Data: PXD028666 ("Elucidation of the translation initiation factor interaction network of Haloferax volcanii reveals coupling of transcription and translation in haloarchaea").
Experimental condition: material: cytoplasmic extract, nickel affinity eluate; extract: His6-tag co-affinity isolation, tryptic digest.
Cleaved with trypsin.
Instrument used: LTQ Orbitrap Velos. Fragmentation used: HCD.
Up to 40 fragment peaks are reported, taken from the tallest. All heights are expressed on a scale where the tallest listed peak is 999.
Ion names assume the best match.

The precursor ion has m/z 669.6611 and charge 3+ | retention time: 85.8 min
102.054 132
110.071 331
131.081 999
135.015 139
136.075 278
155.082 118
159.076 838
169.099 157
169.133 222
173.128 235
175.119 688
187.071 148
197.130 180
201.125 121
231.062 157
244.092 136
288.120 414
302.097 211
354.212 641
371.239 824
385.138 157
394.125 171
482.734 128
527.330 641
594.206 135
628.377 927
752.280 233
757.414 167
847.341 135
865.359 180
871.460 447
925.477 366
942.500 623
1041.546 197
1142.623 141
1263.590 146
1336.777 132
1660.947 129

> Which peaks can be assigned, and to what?
immonium E = 102.054; a2 = 131.081; immonium Y = 136.075; b2 = 159.076; int VP-CO = 169.133; int TV-CO = 173.128; y1 = 175.119; int DA = 187.071; int VP = 197.130; int TV = 201.125; int DD = 231.062; int NE = 244.092; b3 = 288.120; int DDA = 302.097; y3-NH3 = 354.212; y3 = 371.239; int YDD = 394.125; y5 = 527.330; y6 = 628.377; b7 = 752.280; y7 = 757.414; b8-H2O = 847.341; b8 = 865.359; y8 = 871.460; y9-NH3 = 925.477; y9 = 942.500; y11 = 1142.623

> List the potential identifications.
SAEYDDALTVANETGVPVR - confident

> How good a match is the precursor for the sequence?
The m/z should be 669.6604 in theory, so the error is +1.1 ppm.

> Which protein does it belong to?
Putative nickel insertion protein (larC, A0A8T5C467), residues 458 to 476.

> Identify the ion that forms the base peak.
m/z: 131.081 | Ion: a2 | Description: the first 2 residues (SA), charge 1+, minus CO

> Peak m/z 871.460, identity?
The ion observed at m/z 871.460 is y8. It represents the last 8 residues (NETGVPVR), charge 1+.